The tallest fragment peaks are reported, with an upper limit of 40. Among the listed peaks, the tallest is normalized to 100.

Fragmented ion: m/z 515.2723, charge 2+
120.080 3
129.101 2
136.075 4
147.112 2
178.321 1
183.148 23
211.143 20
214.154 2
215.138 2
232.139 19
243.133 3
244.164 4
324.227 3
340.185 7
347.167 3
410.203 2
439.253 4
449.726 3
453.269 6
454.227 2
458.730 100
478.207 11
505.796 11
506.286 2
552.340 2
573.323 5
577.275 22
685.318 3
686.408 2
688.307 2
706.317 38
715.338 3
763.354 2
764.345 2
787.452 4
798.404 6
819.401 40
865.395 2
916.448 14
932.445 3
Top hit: LPLEVMDGR [99%]
PTMs: none; Mass error: -2.3 ppm; Share of listed intensity explained: 86%; Cleavages seen: 7 of 8; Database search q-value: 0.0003; Measured neutral mass: 1028.530 Da
Labelled peaks: 183.148 = a2; 211.143 = b2; 215.138 = int(LE-CO); 232.139 = y2; 243.133 = int(LE); 324.227 = b3; 340.185 = int(PLE); 347.167 = y3; 410.203 = y7^2; 439.253 = int(PLEV); 449.726 = y8-H2O^2; 453.269 = b4; 458.730 = y8^2; 478.207 = y4; 552.340 = b5; 577.275 = y5; 685.318 = int(PLEVMD); 688.307 = y6-H2O; 706.317 = y6; 798.404 = b7; 819.401 = y7; 916.448 = y8

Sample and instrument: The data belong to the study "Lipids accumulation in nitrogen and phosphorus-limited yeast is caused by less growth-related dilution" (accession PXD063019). Species in the dataset: Yarrowia lipolytica and Rhodotorula toruloides. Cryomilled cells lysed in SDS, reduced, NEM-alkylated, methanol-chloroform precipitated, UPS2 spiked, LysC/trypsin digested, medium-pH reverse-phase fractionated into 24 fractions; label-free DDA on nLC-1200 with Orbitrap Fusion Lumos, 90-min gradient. Experimental condition: strain: IFO0880; material: cells; method: label-free data-dependent acquisition, Orbitrap Fusion Lumos. Digestion protease: trypsin. Fragmentation type: HCD.